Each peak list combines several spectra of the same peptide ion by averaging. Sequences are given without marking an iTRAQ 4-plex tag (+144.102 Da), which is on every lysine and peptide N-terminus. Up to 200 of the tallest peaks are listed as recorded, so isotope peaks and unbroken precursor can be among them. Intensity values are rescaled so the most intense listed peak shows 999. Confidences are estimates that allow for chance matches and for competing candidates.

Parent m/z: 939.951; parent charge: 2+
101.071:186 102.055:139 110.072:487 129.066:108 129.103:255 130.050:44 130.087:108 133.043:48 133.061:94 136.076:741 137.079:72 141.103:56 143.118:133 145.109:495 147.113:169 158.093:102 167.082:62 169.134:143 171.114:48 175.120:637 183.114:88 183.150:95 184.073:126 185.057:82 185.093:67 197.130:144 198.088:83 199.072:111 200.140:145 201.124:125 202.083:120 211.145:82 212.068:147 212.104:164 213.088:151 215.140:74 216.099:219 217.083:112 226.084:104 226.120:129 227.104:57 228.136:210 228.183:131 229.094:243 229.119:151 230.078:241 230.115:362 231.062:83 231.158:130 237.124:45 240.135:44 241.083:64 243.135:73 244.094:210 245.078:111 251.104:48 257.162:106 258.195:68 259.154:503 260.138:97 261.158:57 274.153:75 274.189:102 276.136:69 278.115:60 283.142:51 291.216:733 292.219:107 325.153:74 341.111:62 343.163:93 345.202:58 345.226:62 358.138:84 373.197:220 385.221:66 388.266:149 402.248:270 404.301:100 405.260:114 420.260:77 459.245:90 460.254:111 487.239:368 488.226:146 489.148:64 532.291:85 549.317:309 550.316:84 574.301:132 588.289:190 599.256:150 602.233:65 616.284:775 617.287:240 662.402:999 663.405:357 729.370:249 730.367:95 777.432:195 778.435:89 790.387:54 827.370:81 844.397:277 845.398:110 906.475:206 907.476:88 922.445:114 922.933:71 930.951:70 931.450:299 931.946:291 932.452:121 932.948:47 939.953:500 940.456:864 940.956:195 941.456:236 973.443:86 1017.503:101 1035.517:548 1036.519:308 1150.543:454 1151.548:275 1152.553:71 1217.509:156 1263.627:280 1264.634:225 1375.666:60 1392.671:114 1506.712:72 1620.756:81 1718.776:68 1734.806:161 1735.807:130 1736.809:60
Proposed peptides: {"NNNEIDEEDLFGAVR": 0.99}
Formula: C76[13C]3H123N22[15N]O30; Monoisotopic mass: 1877.8877 Da; Cleavages seen: 14 of 14
Peak identities:
175.120	y1
274.189	y2
345.226	y3
402.248	y4
549.317	y5
662.402	y6
777.432	y7
906.475	y8
1035.517	y9
1150.543	y10
1263.627	y11
1392.671	y12
1506.712	y13
1620.756	y14
259.154	b1
373.197	b2
487.239	b3
616.284	b4
729.370	b5
844.397	b6
973.443	b7
1217.509	b9
158.093	y1-NH3
257.162	y2-NH3
385.221	y4-NH3
532.291	y5-NH3
1017.503	y9-H2O
599.256	b4-NH3
827.370	b6-NH3
231.158	a1
345.202	a2
459.245	a3
588.289	a4
930.951	p-H2O^2
931.450	p-NH3^2
939.953	p^2
101.071	GA-CO internal
129.066	GA internal
143.118	AV-CO internal
171.114	AV internal
201.124	ID-CO internal
215.140	EI-CO internal
216.099	NE-CO internal
217.083	DE-CO internal
226.084	NE-H2O internal
228.136	GAV internal
229.094	NN internal
229.119	ID internal
243.135	EI internal
244.094	NE internal
245.078	DE internal
261.158	LF internal
276.136	FGA internal
358.138	NNE internal
489.148	DEED internal
102.055	imm. E
145.109	intact tag
550.316	y5 13C
617.287	b4 13C
663.405	y6 13C
730.367	b5 13C
778.435	y7 13C
845.398	b6 13C
907.476	y8 13C
931.946	p-NH3^2 13C
932.452	p-NH3^2 13C2
932.948	p-NH3^2 13C3
940.456	p^2 13C
940.956	p^2 13C2
941.456	p^2 13C3
1036.519	y9 13C
1151.548	y10 13C
1152.553	y10 13C2
1264.634	y11 13C

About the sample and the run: Organism(s): Plasmodium falciparum. Fragmentation: HCD.